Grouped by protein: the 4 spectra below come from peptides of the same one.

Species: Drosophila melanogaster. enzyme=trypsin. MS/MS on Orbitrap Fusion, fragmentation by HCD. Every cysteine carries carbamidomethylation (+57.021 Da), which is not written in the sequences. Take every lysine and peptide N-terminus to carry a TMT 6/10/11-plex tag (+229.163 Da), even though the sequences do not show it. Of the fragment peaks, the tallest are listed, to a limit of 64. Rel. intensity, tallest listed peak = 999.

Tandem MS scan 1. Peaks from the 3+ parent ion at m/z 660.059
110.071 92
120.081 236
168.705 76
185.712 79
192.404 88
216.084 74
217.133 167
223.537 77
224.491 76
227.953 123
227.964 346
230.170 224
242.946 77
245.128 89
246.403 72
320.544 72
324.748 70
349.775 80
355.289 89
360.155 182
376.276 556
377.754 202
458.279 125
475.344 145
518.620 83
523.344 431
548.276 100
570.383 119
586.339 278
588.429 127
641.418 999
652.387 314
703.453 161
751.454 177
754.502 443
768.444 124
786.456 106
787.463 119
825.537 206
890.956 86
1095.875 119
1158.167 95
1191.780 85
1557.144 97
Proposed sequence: NLLAIAATTEVEFK (99%)
Assigned peaks: b4 = 641.418, y1 = 376.276, b5 = 754.502, y2 = 523.344, y3 = 652.387, Imm-F = 120.081, cleaved tag = 230.170, b6 = 825.537, y4 = 751.454, b3 = 570.383

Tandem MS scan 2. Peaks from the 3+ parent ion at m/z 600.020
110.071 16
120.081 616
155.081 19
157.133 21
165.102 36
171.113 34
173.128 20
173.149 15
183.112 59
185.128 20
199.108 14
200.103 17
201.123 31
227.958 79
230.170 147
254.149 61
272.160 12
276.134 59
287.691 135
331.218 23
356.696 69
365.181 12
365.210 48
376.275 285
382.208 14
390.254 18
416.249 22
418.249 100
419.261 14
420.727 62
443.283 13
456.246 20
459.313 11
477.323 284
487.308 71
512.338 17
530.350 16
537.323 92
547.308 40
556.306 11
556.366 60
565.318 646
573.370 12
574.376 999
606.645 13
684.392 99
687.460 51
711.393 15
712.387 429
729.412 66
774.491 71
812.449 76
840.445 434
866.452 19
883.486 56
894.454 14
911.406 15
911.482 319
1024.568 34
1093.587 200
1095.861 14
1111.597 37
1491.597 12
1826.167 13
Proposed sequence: TSFFQALSIPTK (99%)
Assigned peaks: y3 = 574.376, b3 = 565.318, Imm-F = 120.081, b5 = 840.445, b4 = 712.387, b6 = 911.482, y1 = 376.275, y2 = 477.323, b8-H2O = 1093.587, cleaved tag = 230.170, y3++ = 287.691, b2 = 418.249, a4 = 684.392, a3 = 537.323, a5 = 812.449, y5 = 774.491, int ALS-H2O = 254.149, y3-H2O = 556.366, int FQ = 276.134, int LS-H2O = 183.112, a6 = 883.486, y4 = 687.460, b3-H2O = 547.308, b8 = 1111.597, b7 = 1024.568, int PT-CO = 171.113, int LS = 201.123, b1 = 331.218, int AL-CO = 157.133, int LS-CO = 173.128, int AL = 185.128, a2 = 390.254, int QA = 200.103, int PT = 199.108, b6-NH3 = 894.454, int ALS = 272.160, y2-H2O = 459.313

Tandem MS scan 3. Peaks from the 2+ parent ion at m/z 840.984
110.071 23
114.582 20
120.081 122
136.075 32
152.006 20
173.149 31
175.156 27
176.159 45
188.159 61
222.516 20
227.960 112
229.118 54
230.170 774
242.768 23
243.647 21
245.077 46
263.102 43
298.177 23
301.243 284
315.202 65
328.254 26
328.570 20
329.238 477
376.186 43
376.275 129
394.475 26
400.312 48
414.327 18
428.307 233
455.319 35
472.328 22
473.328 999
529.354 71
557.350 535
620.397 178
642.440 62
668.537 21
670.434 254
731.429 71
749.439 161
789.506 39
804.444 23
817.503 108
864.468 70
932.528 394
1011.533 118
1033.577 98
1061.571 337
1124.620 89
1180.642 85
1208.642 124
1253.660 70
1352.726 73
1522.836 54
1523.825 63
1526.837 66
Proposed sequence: VVELFDEFPK (99%)
Assigned peaks: y2 = 473.328, cleaved tag = 230.170, b3 = 557.350, b1 = 329.238, b6 = 932.528, b7 = 1061.571, a1 = 301.243, b4 = 670.434, b2 = 428.307, y3 = 620.397, y4 = 749.439, y1 = 376.275, b8 = 1208.642, Imm-F = 120.081, y6 = 1011.533, b5 = 817.503, a7 = 1033.577, y7 = 1124.620, a8 = 1180.642, y9 = 1352.726, a3 = 529.354, y4-H2O = 731.429, y8 = 1253.660, y5 = 864.468, a4 = 642.440, int VE = 229.118, a2 = 400.312, int DE = 245.077, int LFD = 376.186, int FD = 263.102, a5 = 789.506, y2-H2O = 455.319

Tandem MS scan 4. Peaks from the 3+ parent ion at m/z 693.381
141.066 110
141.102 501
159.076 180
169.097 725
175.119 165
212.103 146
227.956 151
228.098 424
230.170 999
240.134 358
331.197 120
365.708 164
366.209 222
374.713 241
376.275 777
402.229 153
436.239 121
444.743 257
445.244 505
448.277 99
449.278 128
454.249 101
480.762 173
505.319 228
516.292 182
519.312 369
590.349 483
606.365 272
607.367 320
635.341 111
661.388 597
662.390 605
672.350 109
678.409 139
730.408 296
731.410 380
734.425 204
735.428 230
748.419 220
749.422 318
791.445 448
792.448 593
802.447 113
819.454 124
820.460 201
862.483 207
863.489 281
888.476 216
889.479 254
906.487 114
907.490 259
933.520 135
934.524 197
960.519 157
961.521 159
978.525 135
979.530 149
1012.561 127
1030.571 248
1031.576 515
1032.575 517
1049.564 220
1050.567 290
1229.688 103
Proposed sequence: FAAAASASAAPAAGGATEK (99%)
Assigned peaks: cleaved tag = 230.170, y1 = 376.275, b5 = 661.388, b4 = 590.349, y6 = 791.445, b3 = 519.312, int AAP = 240.134, b6-H2O = 730.408, y3 = 606.365, y9 = 1030.571, y2 = 505.319, b6 = 748.419, b8-H2O = 888.476, y7 = 862.483, y5 = 734.425, y8 = 933.520, y9-H2O = 1012.561, b7 = 819.454, b8 = 906.487, b2 = 448.277

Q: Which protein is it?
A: Large ribosomal subunit protein uL10 (RpLP0, P19889).

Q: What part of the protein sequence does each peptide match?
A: VVELFDEFPK (17-26), TSFFQALSIPTK (135-146), NLLAIAATTEVEFK (247-260), FAAAASASAAPAAGGATEK (275-293).

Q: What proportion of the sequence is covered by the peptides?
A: 55 of its 317 residues (17%).